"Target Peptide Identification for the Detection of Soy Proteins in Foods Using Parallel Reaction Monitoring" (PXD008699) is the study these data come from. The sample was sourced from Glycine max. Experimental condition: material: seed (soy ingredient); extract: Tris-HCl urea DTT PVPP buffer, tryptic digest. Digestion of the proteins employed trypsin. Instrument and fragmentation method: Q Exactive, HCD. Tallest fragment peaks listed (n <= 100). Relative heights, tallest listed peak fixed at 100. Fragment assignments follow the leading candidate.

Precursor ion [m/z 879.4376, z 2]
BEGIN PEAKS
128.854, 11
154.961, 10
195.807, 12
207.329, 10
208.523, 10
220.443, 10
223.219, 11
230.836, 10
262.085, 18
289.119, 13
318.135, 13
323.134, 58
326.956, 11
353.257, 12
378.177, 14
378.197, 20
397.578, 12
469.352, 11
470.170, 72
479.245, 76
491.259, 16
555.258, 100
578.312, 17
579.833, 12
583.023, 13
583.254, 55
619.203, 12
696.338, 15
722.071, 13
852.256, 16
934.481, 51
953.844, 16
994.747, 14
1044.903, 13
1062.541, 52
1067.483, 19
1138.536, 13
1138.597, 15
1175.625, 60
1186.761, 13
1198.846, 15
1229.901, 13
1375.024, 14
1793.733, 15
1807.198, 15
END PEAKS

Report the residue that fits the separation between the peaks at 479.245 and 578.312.
With a residue mass of 99.068, valine (V) matches the gap of 99.067.

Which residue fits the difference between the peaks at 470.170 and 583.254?
The distance between the peaks is 113.084, which fits the residue mass of leucine or isoleucine (L/I), 113.084.

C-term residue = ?
Lysine, i.e. K.

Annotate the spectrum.
378.197: y4
479.245: y5 +T
578.312: y6 +V
934.481: y10
1062.541: y11 +Q
1175.625: y12 +L
323.134: b3 +(-17.03)-QPN
470.170: b4 +M(+15.99)
583.254: b5 +I
696.338: b6 +L
1067.483: b10
555.258: a5
262.085: internal NM(+15.99)

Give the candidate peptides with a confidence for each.
(-17.03)-QPNM(+15.99)ILQGDAIVTSSGK [99%]

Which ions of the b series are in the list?
b3, b4, b5, b6 and b10.

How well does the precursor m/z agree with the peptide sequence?
Computed m/z 879.4406, giving -3.4 ppm error.